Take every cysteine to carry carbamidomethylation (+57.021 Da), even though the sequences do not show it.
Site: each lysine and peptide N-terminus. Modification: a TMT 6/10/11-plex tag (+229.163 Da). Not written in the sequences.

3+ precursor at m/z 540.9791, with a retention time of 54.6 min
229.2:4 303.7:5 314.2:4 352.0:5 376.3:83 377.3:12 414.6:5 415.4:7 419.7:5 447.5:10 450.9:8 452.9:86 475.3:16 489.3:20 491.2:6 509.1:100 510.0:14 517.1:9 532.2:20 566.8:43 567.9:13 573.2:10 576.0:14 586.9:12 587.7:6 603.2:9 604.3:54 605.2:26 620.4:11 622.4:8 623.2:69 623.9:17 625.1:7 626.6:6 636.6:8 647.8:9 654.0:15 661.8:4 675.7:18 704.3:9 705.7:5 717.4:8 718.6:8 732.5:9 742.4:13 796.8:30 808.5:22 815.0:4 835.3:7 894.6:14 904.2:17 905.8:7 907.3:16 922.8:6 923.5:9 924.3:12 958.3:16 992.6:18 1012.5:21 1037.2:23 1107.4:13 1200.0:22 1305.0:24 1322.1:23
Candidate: M[+15.9949]PMIWLDLK (prob. 75%); alternatively MPM[+15.9949]IWLDLK (prob. 20%)
The site of the modification is ambiguous.
From protein: Tyrosine-protein phosphatase non-receptor type 23 (PTPN23, Q9H3S7) | Position in protein: 7-15 | Taxon: Homo sapiens
Assignments for the leading candidate:
y1	376.3
y1 M+1	377.3
b5(2+)	452.9
y2	489.3
y6(2+) or b6(2+)	509.1
b7(2+)	566.8
y3	604.3
b8(2+) or y8(2+)	623.2
y4	717.4

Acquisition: The sample derives from Homo sapiens. Experimental condition: material: cell line lysate. Protein digestion was performed with trypsin. Instrument = Orbitrap Fusion; fragmentation = CID. Fragments were measured at unit resolution, so match them within 0.5 m/z.